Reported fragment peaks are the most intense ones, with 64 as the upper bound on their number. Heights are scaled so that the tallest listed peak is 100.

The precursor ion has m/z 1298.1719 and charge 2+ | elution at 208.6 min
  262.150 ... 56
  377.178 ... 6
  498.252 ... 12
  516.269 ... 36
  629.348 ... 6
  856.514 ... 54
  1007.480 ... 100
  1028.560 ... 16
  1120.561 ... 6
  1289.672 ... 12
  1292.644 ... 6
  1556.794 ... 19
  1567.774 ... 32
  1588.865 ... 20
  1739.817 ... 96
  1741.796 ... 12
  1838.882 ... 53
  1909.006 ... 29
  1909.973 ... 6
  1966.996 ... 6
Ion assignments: y2 262.150 | y3 377.178 | b5-H2O 498.252 | b5 516.269 | b6 629.348 | b8 856.514 | y9 1007.480 | b10 1028.560 | y10 1120.561 | y12 1292.644 | y14 1567.774 | b15 1588.865 | y16 1739.817 | y17 1838.882 | y18 1966.996
Peptide call: ISDTVLKVGDQFTALPVFATDDSR, 90%
Modified residues: none | Calculated monoisotopic mass: 2594.3228 Da | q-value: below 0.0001 | Organism: Pseudomonas putida | Measured neutral mass: 2594.329 Da | Order not fixed by the main ion series: I1-V5, G9-D10, Q11-F12, T13-A14, P16-D21, S23-R24

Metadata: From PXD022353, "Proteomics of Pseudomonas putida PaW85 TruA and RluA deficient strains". Biological source: Pseudomonas putida KT2440. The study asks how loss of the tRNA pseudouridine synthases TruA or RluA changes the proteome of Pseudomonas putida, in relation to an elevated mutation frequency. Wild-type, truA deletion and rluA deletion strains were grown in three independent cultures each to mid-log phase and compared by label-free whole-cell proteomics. Recorded for this sample: strain: PaW85 (KT2440 isogenic); material: whole cells; genotype: truA deletion; medium: M9 glucose + casamino acids; time: mid-log phase. enzyme=trypsin. Acquisition was done on LTQ Orbitrap XL.